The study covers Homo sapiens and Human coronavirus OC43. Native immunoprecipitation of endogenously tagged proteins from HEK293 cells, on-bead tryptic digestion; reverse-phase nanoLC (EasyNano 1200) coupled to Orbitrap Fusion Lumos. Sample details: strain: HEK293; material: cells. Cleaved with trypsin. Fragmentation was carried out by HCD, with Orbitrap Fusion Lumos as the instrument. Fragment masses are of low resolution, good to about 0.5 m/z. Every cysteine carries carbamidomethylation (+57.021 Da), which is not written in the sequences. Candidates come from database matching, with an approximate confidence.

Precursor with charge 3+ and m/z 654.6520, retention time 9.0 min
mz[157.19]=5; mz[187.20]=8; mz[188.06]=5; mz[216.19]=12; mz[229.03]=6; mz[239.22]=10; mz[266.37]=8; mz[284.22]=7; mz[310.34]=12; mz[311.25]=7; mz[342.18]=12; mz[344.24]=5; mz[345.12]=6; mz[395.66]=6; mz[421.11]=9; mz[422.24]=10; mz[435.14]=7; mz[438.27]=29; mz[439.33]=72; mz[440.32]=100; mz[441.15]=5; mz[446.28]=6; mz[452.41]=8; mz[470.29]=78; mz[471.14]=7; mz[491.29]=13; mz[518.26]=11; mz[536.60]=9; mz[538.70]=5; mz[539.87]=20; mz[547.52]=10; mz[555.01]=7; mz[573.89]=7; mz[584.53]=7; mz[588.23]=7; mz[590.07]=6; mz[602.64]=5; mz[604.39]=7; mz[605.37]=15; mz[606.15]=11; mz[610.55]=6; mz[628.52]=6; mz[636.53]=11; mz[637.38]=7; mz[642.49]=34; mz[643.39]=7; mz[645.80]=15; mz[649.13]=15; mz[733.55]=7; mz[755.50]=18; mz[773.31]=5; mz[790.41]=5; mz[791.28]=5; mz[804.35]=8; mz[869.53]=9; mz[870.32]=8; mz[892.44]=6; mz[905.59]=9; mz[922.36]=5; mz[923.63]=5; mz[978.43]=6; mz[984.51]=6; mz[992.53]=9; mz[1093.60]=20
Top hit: VRPSSDLNN[+0.9840]STGQSPHHK (confidence 95%)
Elemental formula: C80H128N28O30
Monoisotopic mass: 1960.9351 Da
Intensity explained: 37%
Cleavages seen: 11 of 17
Protein: MAP/microtubule affinity-regulating kinase 3 (MARK3, P27448)
Protein's organism: Homo sapiens
Precursor neutral mass: 1960.934 Da
Order not fixed by the main ion series: V1-S4, S5-D6, P15-H16, H17-K18
Explained peaks: {"440.32": "b4", "642.49": "b6", "1093.60": "y10", "755.50": "b7", "605.37": "y5", "518.26": "y4", "422.24": "b4-H2O", "239.22": "b2-NH3", "547.52": "y10++", "536.60": "b10++", "869.53": "b8", "643.39": "b6 13C", "604.39": "y11++", "284.22": "y2", "733.55": "y6", "446.28": "y8++", "984.51": "b9", "790.41": "y7", "441.15": "b4 13C"}